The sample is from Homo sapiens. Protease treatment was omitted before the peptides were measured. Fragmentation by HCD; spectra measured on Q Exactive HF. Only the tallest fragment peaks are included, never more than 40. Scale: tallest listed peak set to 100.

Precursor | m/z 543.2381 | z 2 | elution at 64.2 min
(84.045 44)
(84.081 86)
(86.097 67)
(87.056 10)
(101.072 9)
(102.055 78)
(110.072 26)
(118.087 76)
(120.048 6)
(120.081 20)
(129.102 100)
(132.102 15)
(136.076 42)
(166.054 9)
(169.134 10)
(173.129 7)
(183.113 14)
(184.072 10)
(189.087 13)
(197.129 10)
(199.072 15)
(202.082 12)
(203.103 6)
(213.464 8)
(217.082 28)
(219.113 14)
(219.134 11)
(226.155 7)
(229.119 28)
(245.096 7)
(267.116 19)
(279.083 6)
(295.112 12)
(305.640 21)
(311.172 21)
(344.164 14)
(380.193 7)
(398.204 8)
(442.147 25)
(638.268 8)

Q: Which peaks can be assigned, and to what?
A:
mz,ion
84.045,immonium E-H2O
87.056,immonium N
102.055,immonium E
118.087,y1
136.076,immonium Y
229.119,y2-H2O
267.116,a2
295.112,b2
311.172,internal PVN
344.164,internal M[Oxidation]PV
398.204,internal PVNS
442.147,b3
638.268,b5

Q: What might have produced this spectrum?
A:
1. YMM[Oxidation]PVNSEV (prob. 95%)

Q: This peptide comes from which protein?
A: Kinetochore protein Nuf2 (NUF2, Q9BZD4), residues 65 to 73.

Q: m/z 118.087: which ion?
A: The m/z 118.087 peak is y1, meaning the last residue (V), charge 1+.

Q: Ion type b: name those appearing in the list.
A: b2, b3 and b5.

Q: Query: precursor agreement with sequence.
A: Taking 543.2357 as the calculated m/z, the error equals +4.4 ppm.